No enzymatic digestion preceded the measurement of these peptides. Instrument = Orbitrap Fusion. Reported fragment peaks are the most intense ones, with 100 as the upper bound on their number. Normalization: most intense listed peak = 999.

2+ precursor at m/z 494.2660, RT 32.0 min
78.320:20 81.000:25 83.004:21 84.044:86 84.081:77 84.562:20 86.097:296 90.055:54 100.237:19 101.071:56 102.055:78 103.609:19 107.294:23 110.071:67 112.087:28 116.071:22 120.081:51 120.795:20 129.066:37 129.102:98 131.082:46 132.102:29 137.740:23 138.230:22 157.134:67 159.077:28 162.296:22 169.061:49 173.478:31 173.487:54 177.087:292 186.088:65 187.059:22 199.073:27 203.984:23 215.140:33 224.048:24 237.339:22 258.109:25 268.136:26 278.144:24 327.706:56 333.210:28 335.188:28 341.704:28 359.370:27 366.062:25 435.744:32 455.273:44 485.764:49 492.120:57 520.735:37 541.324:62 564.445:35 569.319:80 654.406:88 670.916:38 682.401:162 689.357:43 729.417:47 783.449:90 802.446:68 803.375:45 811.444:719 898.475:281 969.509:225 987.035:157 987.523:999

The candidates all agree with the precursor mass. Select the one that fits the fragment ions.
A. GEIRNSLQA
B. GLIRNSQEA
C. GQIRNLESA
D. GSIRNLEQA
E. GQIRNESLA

C, sequence GQIRNLESA. Matched b and y ions stand at 2 for A, 2 for B, 11 for C, 2 for D and 7 for E.

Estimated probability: 0.99
Marked peaks: 987.523: precursor; 811.444: b7; 86.097: Imm-L/I; 177.087: y2; 898.475: b8; 682.401: b6; 783.449: a7; 654.406: a6; 84.044: Imm-E-H2O; 569.319: b5; 102.055: Imm-E; 802.446: y7; 186.088: b2; 541.324: a5; 101.071: Imm-Q; 90.055: y1; 169.061: b2-NH3; 455.273: b4; 689.357: y6; 341.704: b6^2; 159.077: y2-H2O; 112.087: Imm-R-NH3